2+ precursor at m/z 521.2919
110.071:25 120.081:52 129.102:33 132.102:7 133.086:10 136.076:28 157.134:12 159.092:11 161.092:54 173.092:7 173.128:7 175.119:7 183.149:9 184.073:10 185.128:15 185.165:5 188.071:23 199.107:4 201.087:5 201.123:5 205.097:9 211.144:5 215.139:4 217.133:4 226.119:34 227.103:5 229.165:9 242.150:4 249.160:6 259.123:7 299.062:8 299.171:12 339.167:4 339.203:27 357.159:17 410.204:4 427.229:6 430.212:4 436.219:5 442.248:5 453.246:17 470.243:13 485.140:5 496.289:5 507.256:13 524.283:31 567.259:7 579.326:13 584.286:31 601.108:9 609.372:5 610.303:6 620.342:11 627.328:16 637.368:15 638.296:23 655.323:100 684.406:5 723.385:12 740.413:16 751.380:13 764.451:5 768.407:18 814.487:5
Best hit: MPQLNAIIAA, 0.99
Modifications: none; Chemical formula: C46H80N12O13S; Calculated mass: 1040.5689 Da; Share of listed intensity explained: 47%; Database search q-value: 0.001; Observed mass: 1040.569 Da
Fragment matches:
y2: 161.092
b3: 357.159
b4: 470.243
b5: 584.286
b6: 655.323
b7: 768.407
b5-17: 567.259
b6-17: 638.296
b7-17: 751.380
a4: 442.248
a6: 627.328
a7: 740.413
int(LNA): 299.171
int(PQL): 339.203
int(QLNA): 427.229
int(PQLN): 453.246
int(PQLNA): 524.283
int(PQLNAI): 637.368

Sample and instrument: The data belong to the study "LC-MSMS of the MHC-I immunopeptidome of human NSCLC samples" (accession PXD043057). Derived from Homo sapiens. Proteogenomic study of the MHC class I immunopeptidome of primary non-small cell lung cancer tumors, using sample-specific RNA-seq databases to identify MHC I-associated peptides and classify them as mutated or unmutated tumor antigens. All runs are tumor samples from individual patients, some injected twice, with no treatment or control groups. Experimental condition: material: lung tumor tissue; clinical group: non-small cell lung carcinoma; extract: MHC class I immunoprecipitation (W6/32), eluted peptides. Was there a digestion step? No, the peptides were measured without protease treatment. Mass spectrometer used: orbitrap.